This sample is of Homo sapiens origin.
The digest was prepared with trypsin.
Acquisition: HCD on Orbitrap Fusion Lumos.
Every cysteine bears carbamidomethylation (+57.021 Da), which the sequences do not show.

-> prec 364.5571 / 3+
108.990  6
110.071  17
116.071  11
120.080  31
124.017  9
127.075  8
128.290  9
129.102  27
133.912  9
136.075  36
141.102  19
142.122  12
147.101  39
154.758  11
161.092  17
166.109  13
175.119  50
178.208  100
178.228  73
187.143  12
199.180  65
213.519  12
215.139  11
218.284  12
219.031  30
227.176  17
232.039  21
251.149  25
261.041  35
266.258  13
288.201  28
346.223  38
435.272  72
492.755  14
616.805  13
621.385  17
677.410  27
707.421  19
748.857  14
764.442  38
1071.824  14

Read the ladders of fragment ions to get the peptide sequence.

The uncharged mass of the precursor at m/z 364.5571 (3+) is 1090.649 Da.

Here is the y series, read from the C-terminus and starting from water plus a proton (19.018):
y1 175.119: +156.101 = R
y2 288.201: +113.082 = L/I
y3 435.272: +147.071 = F
y 677.410: +242.138 = possibly E + L/I, or K + N (order not shown)
y 764.442: +87.032 = S
Remaining mass between the last y ion and MH+: 327.21 = an unread stretch

So far the sequence reads [gap 327.21]S[gap 242.138]FLR, with masses in place of the unread parts. Leu and Ile weigh the same, so both are written L.

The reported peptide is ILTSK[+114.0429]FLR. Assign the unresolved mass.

327.21 = ILT (calculated 327.216)
242.138 = K[+114.0429] (calculated 242.138)
Its calculated mass is 1090.650 Da, and the precursor gives 1090.649.

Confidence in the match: near certain
Explained peaks: y3 at 435.272; a2 at 199.180; y1 at 175.119; y5 at 764.442; immonium F at 120.080; y2 at 288.201; y4 at 677.410; b2 at 227.176